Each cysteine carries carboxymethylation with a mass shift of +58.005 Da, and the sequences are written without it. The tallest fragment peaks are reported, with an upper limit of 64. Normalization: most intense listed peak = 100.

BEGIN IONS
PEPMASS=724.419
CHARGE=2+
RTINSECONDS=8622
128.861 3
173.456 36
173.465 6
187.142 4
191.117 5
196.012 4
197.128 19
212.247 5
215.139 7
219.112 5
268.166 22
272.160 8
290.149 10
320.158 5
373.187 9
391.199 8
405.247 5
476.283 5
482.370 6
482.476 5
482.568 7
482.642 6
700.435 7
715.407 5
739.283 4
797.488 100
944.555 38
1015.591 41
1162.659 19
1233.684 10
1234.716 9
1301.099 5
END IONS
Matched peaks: 700.44 is y6, 797.49 is y7, 944.56 is y8, 1015.59 is y9, 1162.66 is y10, 215.14 is b2, 197.13 is b2-H2O, 268.17 is b3-H2O, 187.14 is a2, 715.41 is prec-H2O++, 191.12 is internal AF-CO, 219.11 is internal AF, 290.15 is internal AFA, 320.16 is internal TAF, 373.19 is internal AFPG, 391.20 is internal TAFA
Putative IDs:
  LTAFAFPGELLLR, 0.99
Mods: none
Formula: C70H110N16O17
Theoretical neutral mass: 1446.8235 Da
Explained intensity: 71%
Bonds covered: 6 of 12
Protein: Amino acid transporter (Slc1a5, Q5U647)
Species: Mus musculus
Order not fixed by the main ion series: L1-T2, G8-R13

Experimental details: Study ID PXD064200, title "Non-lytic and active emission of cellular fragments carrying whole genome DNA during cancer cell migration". Taxonomy: Mus musculus. Protein digestion was performed with trypsin. Instrument = Orbitrap Fusion.